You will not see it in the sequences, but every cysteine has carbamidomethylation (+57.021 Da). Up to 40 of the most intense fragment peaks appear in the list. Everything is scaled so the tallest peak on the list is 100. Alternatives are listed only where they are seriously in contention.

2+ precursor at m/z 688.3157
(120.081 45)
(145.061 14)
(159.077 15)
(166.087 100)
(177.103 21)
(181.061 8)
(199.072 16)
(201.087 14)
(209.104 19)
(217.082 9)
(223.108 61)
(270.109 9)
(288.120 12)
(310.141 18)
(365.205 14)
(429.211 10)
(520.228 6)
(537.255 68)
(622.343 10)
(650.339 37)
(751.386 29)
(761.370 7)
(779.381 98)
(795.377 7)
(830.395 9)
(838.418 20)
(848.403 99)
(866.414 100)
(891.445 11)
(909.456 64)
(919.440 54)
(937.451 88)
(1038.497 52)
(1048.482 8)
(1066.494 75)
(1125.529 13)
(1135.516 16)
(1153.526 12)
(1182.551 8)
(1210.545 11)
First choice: AHRGDLESAESGF
ID confidence: almost certain, 99%
Competing matches: none
PTMs: none | Elemental formula: C57H86N18O22 | Monoisotopic mass: 1374.6164 Da | Precursor mass error: +0.3 ppm | Explained intensity: 95% | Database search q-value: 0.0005 | Protein match: TPR_REGION domain-containing protein (ddl-3, Q9XW00)
Annotation: y1 at 166.087 | b8 at 866.414 | b8-H2O at 848.403 | b7 at 779.381 | b9 at 937.451 | b10 at 1066.494 | b5 at 537.255 | a9 at 909.456 | y2 at 223.108 | b9-H2O at 919.440 | a10 at 1038.497 | immonium F at 120.081 | b6 at 650.339 | a7 at 751.386 | a8 at 838.418 | b2 at 209.104 | y3 at 310.141 | ES-H2O internal at 199.072 | b11-H2O at 1135.516 | SA internal at 159.077 | AE internal at 201.087 | b3 at 365.205 | SG internal at 145.061 | a11 at 1125.529 | b11 at 1153.526 | ESA internal at 288.120 | b12 at 1210.545 | a6 at 622.343 | ESA-H2O internal at 270.109 | ES internal at 217.082 | b10-H2O at 1048.482 | a12 at 1182.551 | b7-H2O at 761.370 | b5-NH3 at 520.228

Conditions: The sample originates from Caenorhabditis elegans. Sample details: strain: syp-4::ha(ie29); gfp::cosa-1(meIs8); genotype: HA-tagged SYP-4, GFP-tagged COSA-1; material: meiotic nuclei from germline; time: young adult (48 hours after L1); medium: peptone-enriched nematode growth medium with E. coli OP50; treatment: bait: anti-HA antibody (SYP-4::HA); extract: anti-HA immunoprecipitation, in-gel digestion. Proteolytic enzyme: chymotrypsin.